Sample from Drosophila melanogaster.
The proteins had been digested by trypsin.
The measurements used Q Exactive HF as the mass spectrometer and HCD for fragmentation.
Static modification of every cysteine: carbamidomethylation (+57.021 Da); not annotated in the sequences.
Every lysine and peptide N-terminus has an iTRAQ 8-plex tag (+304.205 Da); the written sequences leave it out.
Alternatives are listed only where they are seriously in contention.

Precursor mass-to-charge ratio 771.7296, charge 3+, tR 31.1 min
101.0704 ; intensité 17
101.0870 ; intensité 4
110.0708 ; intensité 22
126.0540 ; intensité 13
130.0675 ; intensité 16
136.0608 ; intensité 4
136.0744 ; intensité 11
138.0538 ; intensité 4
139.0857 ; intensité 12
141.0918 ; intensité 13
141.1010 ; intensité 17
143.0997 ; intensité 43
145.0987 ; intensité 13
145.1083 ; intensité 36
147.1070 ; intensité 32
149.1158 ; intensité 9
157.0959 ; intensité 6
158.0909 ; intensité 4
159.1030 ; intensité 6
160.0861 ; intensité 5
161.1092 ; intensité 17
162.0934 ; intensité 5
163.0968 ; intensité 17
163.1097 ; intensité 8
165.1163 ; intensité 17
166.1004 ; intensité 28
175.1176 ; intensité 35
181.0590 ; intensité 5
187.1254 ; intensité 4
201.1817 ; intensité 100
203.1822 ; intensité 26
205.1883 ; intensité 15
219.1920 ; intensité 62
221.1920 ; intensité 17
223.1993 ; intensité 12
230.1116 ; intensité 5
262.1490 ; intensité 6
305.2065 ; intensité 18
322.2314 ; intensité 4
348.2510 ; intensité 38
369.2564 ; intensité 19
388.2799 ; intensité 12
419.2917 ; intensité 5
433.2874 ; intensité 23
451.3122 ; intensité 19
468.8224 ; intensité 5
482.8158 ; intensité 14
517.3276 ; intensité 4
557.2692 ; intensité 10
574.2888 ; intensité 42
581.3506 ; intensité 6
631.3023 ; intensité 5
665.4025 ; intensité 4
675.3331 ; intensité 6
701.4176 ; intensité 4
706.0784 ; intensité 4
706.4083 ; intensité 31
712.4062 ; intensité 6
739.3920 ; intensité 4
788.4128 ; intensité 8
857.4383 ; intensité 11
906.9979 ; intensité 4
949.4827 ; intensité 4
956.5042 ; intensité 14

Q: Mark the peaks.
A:
175.1176: y1 +R
262.1490: y2 +S
574.2888: y5 +PSQ
675.3331: y6 +T
788.4128: y7 +L
369.2564: b1++ +K
433.2874: b2++ +Q
482.8158: b3++ +V
158.0909: y1-NH3
557.2692: y5-NH3
857.4383: y8-H3PO4
956.5042: y9-H3PO4
517.3276: b4-H3PO4++
581.3506: b5-H3PO4++
101.0704: immonium Q

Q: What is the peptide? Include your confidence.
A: KQVS[+79.9663]QVS[+79.9663]LTPSQSR (99%)